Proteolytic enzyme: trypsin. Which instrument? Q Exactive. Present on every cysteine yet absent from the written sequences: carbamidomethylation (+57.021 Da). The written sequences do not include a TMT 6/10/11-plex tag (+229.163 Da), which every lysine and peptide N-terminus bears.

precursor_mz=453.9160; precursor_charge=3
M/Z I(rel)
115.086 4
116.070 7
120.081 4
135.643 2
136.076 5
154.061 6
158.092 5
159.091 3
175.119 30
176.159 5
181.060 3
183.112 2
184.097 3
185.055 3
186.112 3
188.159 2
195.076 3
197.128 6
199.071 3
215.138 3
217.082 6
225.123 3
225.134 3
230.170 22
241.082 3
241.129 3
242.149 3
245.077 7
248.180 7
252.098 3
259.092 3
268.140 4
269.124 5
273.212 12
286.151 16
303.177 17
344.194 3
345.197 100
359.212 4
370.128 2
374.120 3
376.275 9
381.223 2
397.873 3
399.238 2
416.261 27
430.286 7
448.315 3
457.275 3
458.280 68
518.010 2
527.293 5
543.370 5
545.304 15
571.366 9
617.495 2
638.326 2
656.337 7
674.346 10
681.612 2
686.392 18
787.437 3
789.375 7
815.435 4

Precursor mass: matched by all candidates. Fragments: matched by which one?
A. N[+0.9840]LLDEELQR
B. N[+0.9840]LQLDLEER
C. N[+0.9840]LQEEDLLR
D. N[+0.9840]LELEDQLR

A - N[+0.9840]LLDEELQR. In terms of matched b and y ions, the counts are 11 for A, 3 for B, 3 for C and 4 for D.

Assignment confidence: 99%
Fragment ions:
mz,ion
175.12,y1
303.18,y2
416.26,y3
545.30,y4
674.35,y5
789.38,y6
345.20,b1
458.28,b2
571.37,b3
686.39,b4
815.44,b5
158.09,y1-NH3
286.15,y2-NH3
399.24,y3-NH3
527.29,y4-H2O
656.34,y5-H2O
430.29,a2
543.37,a3
787.44,a5
217.08,internal-DE-CO
241.08,internal-EE-H2O
242.15,internal-LQ
245.08,internal-DE
259.09,internal-EE
374.12,internal-DEE
230.17,whole tag